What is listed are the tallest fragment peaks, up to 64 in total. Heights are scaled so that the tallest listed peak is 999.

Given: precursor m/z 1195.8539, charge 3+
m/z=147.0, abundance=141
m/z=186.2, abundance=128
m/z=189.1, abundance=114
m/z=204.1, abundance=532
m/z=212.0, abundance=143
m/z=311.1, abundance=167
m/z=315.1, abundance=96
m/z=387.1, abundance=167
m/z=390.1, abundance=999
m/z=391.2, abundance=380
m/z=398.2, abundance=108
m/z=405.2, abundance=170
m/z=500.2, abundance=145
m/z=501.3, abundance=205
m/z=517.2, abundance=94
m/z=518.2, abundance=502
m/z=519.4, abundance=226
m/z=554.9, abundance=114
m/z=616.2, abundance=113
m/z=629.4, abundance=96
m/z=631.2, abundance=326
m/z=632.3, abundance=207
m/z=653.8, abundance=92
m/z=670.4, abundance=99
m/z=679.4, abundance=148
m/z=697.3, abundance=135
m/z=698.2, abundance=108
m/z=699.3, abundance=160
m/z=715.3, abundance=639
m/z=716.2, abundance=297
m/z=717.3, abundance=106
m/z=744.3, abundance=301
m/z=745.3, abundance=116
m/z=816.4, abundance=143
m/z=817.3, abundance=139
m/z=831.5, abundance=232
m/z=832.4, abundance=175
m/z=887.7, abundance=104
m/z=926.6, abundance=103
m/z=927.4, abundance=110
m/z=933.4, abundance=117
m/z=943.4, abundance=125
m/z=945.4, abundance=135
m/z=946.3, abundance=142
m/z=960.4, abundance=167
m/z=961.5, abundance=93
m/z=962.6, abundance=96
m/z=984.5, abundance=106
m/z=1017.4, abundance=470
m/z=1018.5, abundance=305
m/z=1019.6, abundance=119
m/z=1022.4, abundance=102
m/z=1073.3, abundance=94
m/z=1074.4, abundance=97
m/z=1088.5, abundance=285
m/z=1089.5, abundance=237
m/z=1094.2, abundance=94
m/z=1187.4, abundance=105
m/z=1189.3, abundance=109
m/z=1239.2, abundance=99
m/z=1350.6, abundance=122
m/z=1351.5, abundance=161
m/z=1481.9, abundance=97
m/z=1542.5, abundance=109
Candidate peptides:
* STTDPNVTEQNSTDETGNTNEDM[Oxidation]AGESLLQWGK - 0.99
PTMs: oxidation on M23; Molecular formula: C144H225N41O64S; Precursor mass error: +1.8 ppm; Bonds covered: 21 of 32; Protein: Lipoprotein (HMPREF0389_01610, D6GU20); Measured neutral mass: 3584.540 Da; Residues the ladder does not order: S1-T2, T3-D4, P5-N6, S12-T16, G17-N18, T19-E21, D22-M23
Fragment matches:
* 147.0 = y1
* 189.1 = b2
* 204.1 = y2
* 387.1 = b4-18
* 390.1 = y3
* 405.2 = b4
* 500.2 = y4-18
* 518.2 = y4
* 519.4 = y4 13C
* 616.2 = b6
* 631.2 = y5
* 697.3 = b7-18
* 715.3 = b7
* 716.2 = b7 13C
* 744.3 = y6
* 745.3 = y6 13C
* 816.4 = b8
* 831.5 = y7
* 927.4 = b9-18
* 933.4 = y17^2
* 943.4 = y8-17
* 945.4 = b9
* 946.3 = b18^2
* 960.4 = y8
* 961.5 = y8 13C
* 1017.4 = y9
* 1018.5 = y9 13C
* 1073.3 = b10
* 1088.5 = y10
* 1089.5 = y10 13C
* 1187.4 = b11
* 1350.6 = y12

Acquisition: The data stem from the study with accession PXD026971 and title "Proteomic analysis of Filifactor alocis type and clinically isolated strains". Species sampled: Filifactor alocis. The study compares the whole proteomes of a Filifactor alocis reference strain and nine clinical oral isolates by label-free quantification, in triplicate cultures per strain. Strains carrying the RTX toxin gene ftxA are compared with strains lacking it. Plate-grown cells (FAA, anaerobic, 3 days) suspended in PBS, digested with PreOmics iST kit; nano-LC C18 (EASY-Spray) 110 min gradient, Orbitrap Fusion DDA, HCD ion trap MS/MS; pooled reference sample for Progenesis label-free quantification. Sample details: material: cells; medium: fastidious anaerobe agar; time: 3 days; extract: tryptic digest (PreOmics iST). Proteins were subjected to digestion with trypsin. Fragmentation: HCD; instrument: Orbitrap Fusion. Fragment tolerance: 0.5 m/z.